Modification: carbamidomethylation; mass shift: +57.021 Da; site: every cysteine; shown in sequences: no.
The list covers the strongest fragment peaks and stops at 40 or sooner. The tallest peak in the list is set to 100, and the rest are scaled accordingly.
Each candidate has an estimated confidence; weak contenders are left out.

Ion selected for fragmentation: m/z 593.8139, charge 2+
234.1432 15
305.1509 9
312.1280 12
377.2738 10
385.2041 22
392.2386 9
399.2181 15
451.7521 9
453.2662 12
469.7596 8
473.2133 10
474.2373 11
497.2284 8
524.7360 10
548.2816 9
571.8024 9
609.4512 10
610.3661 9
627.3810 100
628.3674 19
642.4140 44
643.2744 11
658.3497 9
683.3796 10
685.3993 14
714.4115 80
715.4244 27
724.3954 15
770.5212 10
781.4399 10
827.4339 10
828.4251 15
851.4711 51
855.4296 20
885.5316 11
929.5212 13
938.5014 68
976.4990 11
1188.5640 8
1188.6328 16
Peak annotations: y5 at 627.3810 | y6 +S at 714.4115 | y7 +H at 851.4711 | y8 +S at 938.5014 | y8^2 at 469.7596 | b4 at 473.2133 | internal SHS at 312.1280 | internal PIEL at 453.2662
Peptide candidates: {"TFSHSPIELR": 0.80}

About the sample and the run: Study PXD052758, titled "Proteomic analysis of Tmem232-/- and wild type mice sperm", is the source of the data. Organism: Mus musculus. The sample: material: sperm from caudal epididymis; time: 8 weeks old; multiplexed genotypes: Tmem232 knockout and wild type. The proteins had been digested by trypsin. Instrument = timsTOF Pro. The software merged each recognised isotope cluster into one peak at charge 1.